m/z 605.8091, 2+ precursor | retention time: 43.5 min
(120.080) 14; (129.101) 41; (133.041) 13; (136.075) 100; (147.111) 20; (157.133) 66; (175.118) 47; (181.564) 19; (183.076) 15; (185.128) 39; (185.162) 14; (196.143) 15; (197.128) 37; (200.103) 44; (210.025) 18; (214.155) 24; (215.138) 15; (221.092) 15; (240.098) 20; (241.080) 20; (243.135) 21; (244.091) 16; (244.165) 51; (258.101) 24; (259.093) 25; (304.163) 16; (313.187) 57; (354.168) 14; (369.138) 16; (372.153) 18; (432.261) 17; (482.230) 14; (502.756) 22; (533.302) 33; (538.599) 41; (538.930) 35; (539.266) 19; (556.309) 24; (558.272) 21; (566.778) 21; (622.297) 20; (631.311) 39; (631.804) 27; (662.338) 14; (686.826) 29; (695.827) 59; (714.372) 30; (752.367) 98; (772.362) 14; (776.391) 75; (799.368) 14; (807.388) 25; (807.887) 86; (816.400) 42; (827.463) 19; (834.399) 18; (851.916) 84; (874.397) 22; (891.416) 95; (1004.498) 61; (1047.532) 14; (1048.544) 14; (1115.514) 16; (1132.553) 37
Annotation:
mz,ion
129.101,y1-H2O
136.075,immonium Y
147.111,y1
221.092,b2
244.165,y2
714.372,y6
827.463,y7
1047.532,y9
1048.544,y9 isotope
Call: YGYLNEQVPK
ID confidence: 90%
Formula: C56H83N13O17
Calculated monoisotopic mass: 1209.6030 Da
Mass error: +0.5 ppm
Intensity explained: 15%
Bond coverage: 6 of 9
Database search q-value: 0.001
From protein: Matrix metalloproteinase-28 (MMP28, Q9H239)
Measured neutral mass: 1209.604 Da
Residues whose order the peaks leave open: N5-V8
Another precursor seems to contribute: IAQLEEQLDNETKER (3+, m/z 605.97): y1 175.118, b2 185.128, b3 313.187, y4 533.302, y7 891.416, y8 1004.498, y9 1132.553

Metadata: Organism of origin: Homo sapiens. Digestion was done with trypsin. The peptide ions were fragmented by HCD; the mass spectrometer was Orbitrap Eclipse.